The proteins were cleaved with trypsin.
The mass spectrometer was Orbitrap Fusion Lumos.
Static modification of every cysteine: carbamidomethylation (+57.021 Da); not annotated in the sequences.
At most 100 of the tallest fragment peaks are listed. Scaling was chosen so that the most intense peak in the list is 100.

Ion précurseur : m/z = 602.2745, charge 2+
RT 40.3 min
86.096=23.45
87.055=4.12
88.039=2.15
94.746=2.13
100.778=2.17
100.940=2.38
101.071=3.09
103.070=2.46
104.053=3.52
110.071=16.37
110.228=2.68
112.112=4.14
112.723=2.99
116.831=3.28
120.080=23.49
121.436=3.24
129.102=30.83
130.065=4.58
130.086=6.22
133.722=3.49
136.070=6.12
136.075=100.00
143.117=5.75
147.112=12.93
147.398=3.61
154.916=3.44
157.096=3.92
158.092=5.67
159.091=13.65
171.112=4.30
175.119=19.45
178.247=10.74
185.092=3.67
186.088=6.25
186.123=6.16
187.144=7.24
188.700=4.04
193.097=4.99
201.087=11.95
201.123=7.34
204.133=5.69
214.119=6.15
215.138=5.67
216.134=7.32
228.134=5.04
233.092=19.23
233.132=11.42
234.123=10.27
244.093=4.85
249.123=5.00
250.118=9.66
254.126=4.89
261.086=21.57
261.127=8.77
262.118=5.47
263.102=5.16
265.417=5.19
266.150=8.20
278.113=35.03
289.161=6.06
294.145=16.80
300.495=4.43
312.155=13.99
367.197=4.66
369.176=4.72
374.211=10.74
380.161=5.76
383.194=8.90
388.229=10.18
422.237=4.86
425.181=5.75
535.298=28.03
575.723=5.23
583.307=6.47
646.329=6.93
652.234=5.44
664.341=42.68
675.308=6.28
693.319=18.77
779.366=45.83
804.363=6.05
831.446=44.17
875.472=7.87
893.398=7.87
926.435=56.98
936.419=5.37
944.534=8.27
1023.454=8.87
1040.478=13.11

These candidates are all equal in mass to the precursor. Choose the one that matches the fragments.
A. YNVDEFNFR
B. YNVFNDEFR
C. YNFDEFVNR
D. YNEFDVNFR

It's C: YNFDEFVNR.

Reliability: 99%
Fragment matches: 175.119 is y1 +R, 289.161 is y2 +N, 388.229 is y3 +V, 535.298 is y4 +F, 664.341 is y5 +E, 779.366 is y6 +D, 926.435 is y7 +F, 1040.478 is y8 +N, 278.113 is b2 +YN, 425.181 is b3 +F, 158.092 is y1-NH3, 646.329 is y5-H2O, 1023.454 is y8-NH3, 261.086 is b2-NH3, 250.118 is a2, 186.123 is internal VN-CO, 214.119 is internal VN, 234.123 is internal NF-CO, 262.118 is internal NF, 263.102 is internal FD, 87.055 is imm. N, 88.039 is imm. D, 120.080 is imm. F, 136.075 is imm. Y